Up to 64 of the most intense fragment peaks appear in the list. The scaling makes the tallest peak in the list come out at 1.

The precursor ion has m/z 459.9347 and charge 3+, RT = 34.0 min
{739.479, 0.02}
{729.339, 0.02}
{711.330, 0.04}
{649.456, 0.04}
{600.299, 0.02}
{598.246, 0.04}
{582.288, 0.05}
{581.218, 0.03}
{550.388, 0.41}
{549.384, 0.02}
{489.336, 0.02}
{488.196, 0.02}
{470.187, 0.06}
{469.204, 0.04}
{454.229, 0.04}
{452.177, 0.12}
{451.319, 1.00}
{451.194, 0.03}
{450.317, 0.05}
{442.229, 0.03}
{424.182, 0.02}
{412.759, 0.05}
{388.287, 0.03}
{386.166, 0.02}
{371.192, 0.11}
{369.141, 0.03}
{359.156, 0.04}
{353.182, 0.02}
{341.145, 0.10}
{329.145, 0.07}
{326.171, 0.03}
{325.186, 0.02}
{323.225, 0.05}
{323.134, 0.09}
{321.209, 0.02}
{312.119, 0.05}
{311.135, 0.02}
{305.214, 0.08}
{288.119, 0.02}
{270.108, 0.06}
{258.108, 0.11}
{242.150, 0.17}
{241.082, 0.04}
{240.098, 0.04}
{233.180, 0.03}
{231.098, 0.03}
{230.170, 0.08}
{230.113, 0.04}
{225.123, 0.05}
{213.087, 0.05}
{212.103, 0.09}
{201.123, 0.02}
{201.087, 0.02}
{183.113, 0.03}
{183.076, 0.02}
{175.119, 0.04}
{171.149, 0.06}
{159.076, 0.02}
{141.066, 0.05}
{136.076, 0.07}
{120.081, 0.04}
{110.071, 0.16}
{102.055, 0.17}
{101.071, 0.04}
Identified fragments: y1 at 451.32; y2 at 550.39; y3 at 649.46; b2 at 242.15; b3 at 371.19; b4 at 442.23; b6 at 600.30; b7 at 729.34; b2-NH3 at 225.12; b3-H2O at 353.18; b6-H2O at 582.29; b7-H2O at 711.33; int. GT-H2O at 141.07; int. GT at 159.08; int. EA-H2O at 183.08; int. EA at 201.09; int. AGT-H2O at 212.10; int. TE-H2O at 213.09; int. AGT at 230.11; int. TE at 231.10; int. QE-H2O at 240.10; int. QE at 258.11; int. GTE-H2O at 270.11; int. GTE at 288.12; int. QEA-H2O at 311.14; int. QEA at 329.15; int. EAGT at 359.16; int. QEAG at 386.17; immonium Q at 101.07; immonium E at 102.06; intact tag at 305.21
ID: IQEAGTEVVK(tmtpro)
Confidence: 99%
PTMs: a TMTpro tag on K10
Monoisotopic mass: 1376.7836 Da
Intensity explained: 66%
Backbone bonds with an ion: 7 of 9
Source protein: Malate dehydrogenase, mitochondrial (MDH2, P40926)
Observed mass: 1376.782 Da
Residues whose order the peaks leave open: I1-Q2, G5-T6

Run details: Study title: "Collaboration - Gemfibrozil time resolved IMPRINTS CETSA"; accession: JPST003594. Sample origin: Homo sapiens. Experimental condition: strain: PC3; fraction: 18. Enzyme: trypsin. Which instrument and fragmentation? Q Exactive and HCD.